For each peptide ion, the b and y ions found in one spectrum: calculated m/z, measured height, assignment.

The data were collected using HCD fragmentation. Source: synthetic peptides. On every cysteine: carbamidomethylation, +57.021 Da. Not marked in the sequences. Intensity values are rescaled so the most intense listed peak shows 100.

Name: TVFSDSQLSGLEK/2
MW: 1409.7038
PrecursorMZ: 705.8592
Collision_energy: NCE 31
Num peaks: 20
147.113 8 y1
201.123 79 b2
276.155 8 y2
348.192 9 b3
389.239 4 y3
435.224 1 b4
446.261 17 y4
533.293 38 y5
550.251 2 b5
605.801 12 y11^2
637.283 1 b6
646.377 35 y6
655.335 1 y12^2
765.341 2 b7
774.436 11 y7
861.468 37 y8
976.495 36 y9
1063.527 63 y10
1210.595 100 y11
1309.663 1 y12

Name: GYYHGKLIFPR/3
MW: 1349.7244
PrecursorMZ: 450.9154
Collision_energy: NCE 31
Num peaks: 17
175.119 22 y1
221.092 17 b2
272.172 51 y2
410.211 17 b7^2
415.766 11 y7^2
419.240 98 y3
466.753 4 b8^2
484.295 100 y8^2
521.214 9 b4
532.324 72 y4
565.827 76 y9^2
645.408 31 y5
647.359 7 y10^2
706.331 16 b6
773.503 10 y6
819.415 13 b7
830.525 51 y7

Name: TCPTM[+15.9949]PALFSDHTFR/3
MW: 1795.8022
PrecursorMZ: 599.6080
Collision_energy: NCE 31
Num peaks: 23
175.119 8 y1
262.086 59 b2
280.651 3 y4^2
322.187 6 y2
359.138 2 b3
381.680 4 y6^2
423.235 9 y3
455.214 10 y7^2
511.756 6 y8^2
547.275 6 y9^2
560.294 37 y4
595.801 57 y10^2
607.221 10 b5
669.319 27 y11^2
675.321 10 y5
719.843 10 y12^2
762.353 36 y6
768.369 44 y13^2
909.421 55 y7
1022.505 28 y8
1093.542 12 y9
1190.595 100 y10
1337.631 3 y11

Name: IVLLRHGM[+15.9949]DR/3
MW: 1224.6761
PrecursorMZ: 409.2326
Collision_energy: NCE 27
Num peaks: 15
175.119 8 y1
213.160 10 b2
247.605 1 y4^2
290.146 1 y2
316.134 1 y5^2
326.244 1 b3
366.748 1 b6^2
394.185 2 y6^2
450.727 11 y7^2
494.203 1 y4
507.269 100 y8^2
526.289 1 b9^2
556.803 49 y9^2
595.429 1 b5
631.262 2 y5

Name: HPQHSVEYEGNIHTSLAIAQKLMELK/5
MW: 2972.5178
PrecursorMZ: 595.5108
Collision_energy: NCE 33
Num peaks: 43
147.113 100 y1
235.119 54 b2
250.622 47 b4^2
260.197 97 y2
294.138 71 b5^2
343.672 18 b6^2
363.178 28 b3
381.233 9 y6^2
389.239 19 y3
408.193 57 b7^2
480.781 16 y8^2
489.725 20 b8^2
500.236 24 b4
520.280 50 y4
528.304 10 y14^3
537.323 12 y9^2
543.918 9 b14^3
554.246 20 b9^2
572.842 7 y10^2
572.929 21 b15^3
582.757 23 b10^2
587.268 20 b5
610.624 17 b16^3
623.021 12 y17^3
633.364 79 y5
639.779 20 b11^2
686.337 30 b6
696.321 14 b12^2
723.423 21 y13^2
761.459 50 y6
764.850 7 b13^2
791.953 20 y14^2
815.374 35 b14^2
815.379 35 b7
889.518 25 y7
905.450 9 b24^3
915.432 25 b16^2
934.027 10 y17^2
950.950 51 b17^2
960.555 44 y8
998.548 13 y18^2
1007.492 11 b18^2
1073.639 17 y9

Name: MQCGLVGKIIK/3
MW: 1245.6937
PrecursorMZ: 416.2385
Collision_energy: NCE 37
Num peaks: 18
147.113 100 y1
260.106 42 b2
260.197 81 y2
279.702 6 y5^2
329.237 9 y6^2
373.281 39 y3
385.779 2 y7^2
414.289 4 y8^2
420.137 11 b3
477.158 17 b4
501.376 13 y4
558.397 95 y5
590.242 5 b5
657.466 50 y6
689.311 1 b6
770.550 8 y7
827.571 17 y8
987.602 2 y9

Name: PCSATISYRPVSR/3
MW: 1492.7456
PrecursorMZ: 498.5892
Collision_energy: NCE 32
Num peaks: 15
175.119 7 y1
258.091 10 b2
262.151 1 y2
345.123 1 b3
416.160 1 b4
432.738 2 y7^2
458.272 7 y4
489.280 3 y8^2
517.208 1 b5
518.748 1 b9^2
539.804 7 y9^2
575.322 12 y10^2
618.838 77 y11^2
660.324 1 b12^2
698.854 100 y12^2

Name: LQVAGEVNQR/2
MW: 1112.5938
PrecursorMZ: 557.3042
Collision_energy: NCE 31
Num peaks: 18
175.119 3 y1
242.150 77 b2
303.178 1 y2
341.218 15 b3
351.680 1 y6^2
387.199 1 y7^2
412.255 2 b4
417.220 5 y3
436.733 1 y8^2
469.277 1 b5
500.762 1 y9^2
516.289 11 y4
598.320 1 b6
645.331 5 y5
702.353 42 y6
773.390 75 y7
872.458 100 y8
1000.517 2 y9